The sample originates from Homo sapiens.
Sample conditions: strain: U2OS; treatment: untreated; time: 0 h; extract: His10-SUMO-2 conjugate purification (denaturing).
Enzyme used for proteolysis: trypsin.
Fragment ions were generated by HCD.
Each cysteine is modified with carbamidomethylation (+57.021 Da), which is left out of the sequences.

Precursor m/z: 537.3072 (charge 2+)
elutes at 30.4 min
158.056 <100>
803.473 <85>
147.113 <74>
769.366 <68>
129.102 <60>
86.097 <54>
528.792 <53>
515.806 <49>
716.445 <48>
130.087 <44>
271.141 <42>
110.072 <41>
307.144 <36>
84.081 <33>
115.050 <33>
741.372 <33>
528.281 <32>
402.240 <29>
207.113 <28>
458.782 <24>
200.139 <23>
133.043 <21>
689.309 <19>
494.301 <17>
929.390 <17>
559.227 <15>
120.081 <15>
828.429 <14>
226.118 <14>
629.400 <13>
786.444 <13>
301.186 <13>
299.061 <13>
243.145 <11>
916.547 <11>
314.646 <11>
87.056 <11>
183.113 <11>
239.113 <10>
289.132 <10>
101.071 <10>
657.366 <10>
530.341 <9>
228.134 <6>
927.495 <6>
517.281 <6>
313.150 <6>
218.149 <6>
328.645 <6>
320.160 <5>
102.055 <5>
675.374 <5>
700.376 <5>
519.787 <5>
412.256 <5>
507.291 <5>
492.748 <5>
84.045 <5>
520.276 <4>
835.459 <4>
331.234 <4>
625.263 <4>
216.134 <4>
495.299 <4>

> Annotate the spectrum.
y1 147.113; y4 530.341; y5 629.400; y6 716.445; y7 803.473; y7^2 402.240; y8 916.547; y8^2 458.782; b1 158.056; b2 271.141; b6 700.376; b7 828.429; b8 927.495; y1-H2O 129.102; y1-NH3 130.087; y7-NH3 786.444; a2 243.145; parent-NH3^2 528.792; int QV-CO 200.139; int QV 228.134; imm(Q-NH3) 84.045; imm(K-NH3) 84.081; imm(L/I) 86.097; imm(N) 87.056; imm(Q) 101.071

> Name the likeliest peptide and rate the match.
[+43.0058]-NLSSVRQVK [99%]

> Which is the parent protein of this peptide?
Serine/threonine-protein kinase NLK (NLK, Q9UBE8), residues 470 to 478.